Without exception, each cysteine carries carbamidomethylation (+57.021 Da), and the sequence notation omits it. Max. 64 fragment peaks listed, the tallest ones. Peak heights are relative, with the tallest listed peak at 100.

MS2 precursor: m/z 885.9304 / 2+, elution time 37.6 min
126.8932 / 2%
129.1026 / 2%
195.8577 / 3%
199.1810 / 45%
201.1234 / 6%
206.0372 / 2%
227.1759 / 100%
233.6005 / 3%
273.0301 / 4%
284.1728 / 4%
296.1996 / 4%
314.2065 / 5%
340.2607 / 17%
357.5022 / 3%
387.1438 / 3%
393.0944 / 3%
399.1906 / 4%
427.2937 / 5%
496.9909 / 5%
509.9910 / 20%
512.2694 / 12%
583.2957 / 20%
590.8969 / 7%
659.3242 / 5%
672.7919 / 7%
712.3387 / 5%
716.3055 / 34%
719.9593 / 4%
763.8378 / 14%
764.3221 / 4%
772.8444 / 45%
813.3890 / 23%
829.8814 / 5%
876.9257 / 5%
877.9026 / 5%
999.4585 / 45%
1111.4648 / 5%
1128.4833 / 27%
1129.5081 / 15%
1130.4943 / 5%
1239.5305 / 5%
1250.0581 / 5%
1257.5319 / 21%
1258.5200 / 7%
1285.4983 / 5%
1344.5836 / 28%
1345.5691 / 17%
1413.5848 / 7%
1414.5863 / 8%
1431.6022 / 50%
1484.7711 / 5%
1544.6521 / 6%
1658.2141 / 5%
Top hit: ILISSEEGETEANNHK
Chance of being right: 0.99
Formula: C73H119N21O30
Monoisotopic mass: 1769.8432 Da
Precursor mass error: +1.7 ppm
Backbone bonds with an ion: 10 of 15
Source protein: SUMO-activating enzyme subunit 2 (UBA2, Q9UBT2)
Position in protein: 489-504
Protein's organism: Homo sapiens
Order not shown by the fragments: G8-E9, A12-N14, H15-K16
Peak assignments: y1-H2O (129.10), a2 (199.18), IS internal (201.12), b2 (227.18), y2 (284.17), LIS-H2O internal (296.20), LIS internal (314.21), b3 (340.26), b4 (427.29), y5 (583.30), y12^2+ (672.79), y6 (712.34), y13^2+ (716.31), y14-H2O^2+ (763.84), y14^2+ (772.84), y7 (813.39), parent-H2O^2+ (876.93), y9 (999.46), y10-NH3 (1111.46), y10 (1128.48), y11-H2O (1239.53), y11 (1257.53), y12 (1344.58), y13-H2O (1413.58), y13-NH3 (1414.59), y13 (1431.60)

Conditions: The biological material was derived from Homo sapiens. Peptides were fragmented with HCD.